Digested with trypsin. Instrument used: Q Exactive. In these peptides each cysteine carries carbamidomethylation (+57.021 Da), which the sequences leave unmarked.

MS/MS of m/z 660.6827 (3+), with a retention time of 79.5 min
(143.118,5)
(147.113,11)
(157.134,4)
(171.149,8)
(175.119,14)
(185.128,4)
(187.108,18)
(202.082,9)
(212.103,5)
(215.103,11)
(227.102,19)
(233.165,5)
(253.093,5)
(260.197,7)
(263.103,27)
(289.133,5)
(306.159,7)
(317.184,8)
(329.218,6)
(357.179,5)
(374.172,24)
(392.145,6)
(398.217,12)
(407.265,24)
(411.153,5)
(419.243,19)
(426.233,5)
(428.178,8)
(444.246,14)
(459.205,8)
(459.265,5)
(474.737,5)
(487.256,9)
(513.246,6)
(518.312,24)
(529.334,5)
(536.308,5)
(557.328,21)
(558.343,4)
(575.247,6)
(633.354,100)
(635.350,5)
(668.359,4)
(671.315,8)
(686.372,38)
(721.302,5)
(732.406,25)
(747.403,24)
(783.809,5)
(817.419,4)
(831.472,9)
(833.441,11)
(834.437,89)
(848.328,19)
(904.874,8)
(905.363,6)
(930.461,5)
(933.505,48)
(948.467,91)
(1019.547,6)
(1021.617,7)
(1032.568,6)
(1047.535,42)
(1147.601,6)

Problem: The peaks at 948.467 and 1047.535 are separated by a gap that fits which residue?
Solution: Subtraction gives 99.068, which matches the residue mass of valine (V) (99.068).

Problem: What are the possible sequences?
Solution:
1. KVTDIEFDVVSNPEFLK | 0.99

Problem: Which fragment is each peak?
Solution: 147.11 is y1, 187.11 is internal VS, 202.08 is internal SN, 212.10 is internal NP, 215.10 is internal DV, 227.10 is internal PE, 260.20 is y2, 263.10 is internal FD, 317.18 is y5++, 329.22 is b3, 374.17 is internal PEF, 392.15 is internal EFD, 407.27 is y3, 426.23 is b4-H2O, 428.18 is internal SNPE, 444.25 is b4, 459.21 is internal TDIE, 474.74 is b8++, 487.26 is internal PEFL, 529.33 is a5, 536.31 is y4, 557.33 is b5, 668.36 is b6-H2O, 686.37 is b6, 747.40 is y6, 833.44 is b7, 834.44 is y7, 930.46 is b8-H2O, 933.51 is y8, 948.47 is b8, 1019.55 is a9, 1032.57 is y9, 1047.54 is b9, 1147.60 is y10

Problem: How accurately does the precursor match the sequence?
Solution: The calculated value is m/z 660.6823, and the resulting error is +0.6 ppm.

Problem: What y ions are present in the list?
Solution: y1, y2, y3, y4, y5, y6, y7, y8, y9 and y10.

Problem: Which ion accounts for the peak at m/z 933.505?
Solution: The m/z 933.505 peak is y8, meaning the last 8 residues (VSNPEFLK), charge 1+.

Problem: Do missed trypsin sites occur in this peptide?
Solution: Cleavage did not occur after K1; the total is 1.